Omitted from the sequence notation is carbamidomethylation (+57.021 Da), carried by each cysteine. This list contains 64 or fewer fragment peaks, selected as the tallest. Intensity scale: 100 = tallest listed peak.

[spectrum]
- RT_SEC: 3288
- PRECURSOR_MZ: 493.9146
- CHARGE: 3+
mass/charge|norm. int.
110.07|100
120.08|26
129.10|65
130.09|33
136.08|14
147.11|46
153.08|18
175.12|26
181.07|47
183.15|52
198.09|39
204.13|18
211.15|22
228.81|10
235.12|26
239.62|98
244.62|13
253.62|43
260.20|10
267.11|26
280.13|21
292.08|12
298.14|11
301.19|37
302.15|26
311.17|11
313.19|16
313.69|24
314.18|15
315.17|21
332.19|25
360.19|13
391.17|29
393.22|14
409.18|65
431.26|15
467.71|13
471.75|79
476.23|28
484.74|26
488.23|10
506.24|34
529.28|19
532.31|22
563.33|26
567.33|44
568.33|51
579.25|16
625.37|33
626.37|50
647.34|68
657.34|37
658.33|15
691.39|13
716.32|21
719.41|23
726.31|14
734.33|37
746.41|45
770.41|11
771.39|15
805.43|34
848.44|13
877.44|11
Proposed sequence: HPSSPPMVDTVQGK
Assignment confidence: 0.99
PTMs: none | Molecular formula: C63H102N18O21S | Calculated monoisotopic mass: 1478.7188 Da | Error: +2.2 ppm | Protein: Carboxylesterase 1E (Ces1e, Q64176) | Position in protein: 20-33 | Stretches of unproven order: H1-P2
Peaks accounted for: 110.07 imm(H) | 129.10 y(1)-H2O | 130.09 y(1)-NH3 | 147.11 y(1) | 204.13 y(2) | 235.12 b(2) | 244.62 b(5)-H2O²⁺ | 253.62 b(5)²⁺ | 302.15 b(6)²⁺ | 314.18 y(3)-H2O | 315.17 y(3)-NH3 | 332.19 y(3) | 391.17 b(4)-H2O | 409.18 b(4) | 431.26 y(4) | 488.23 b(5)-H2O | 506.24 b(5) | 532.31 y(5) | 647.34 y(6) | 716.32 b(7)-H2O | 734.33 b(7) | 746.41 y(7) | 877.44 y(8)

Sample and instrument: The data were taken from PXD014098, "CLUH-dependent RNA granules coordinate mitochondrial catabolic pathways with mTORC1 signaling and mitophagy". Species sampled: Mus musculus. Conditions of this sample: material: primary hepatocytes; genotype: liver-specific Cluh knockout. Digestion of the proteins employed trypsin. Data were collected with HCD fragmentation on Q Exactive.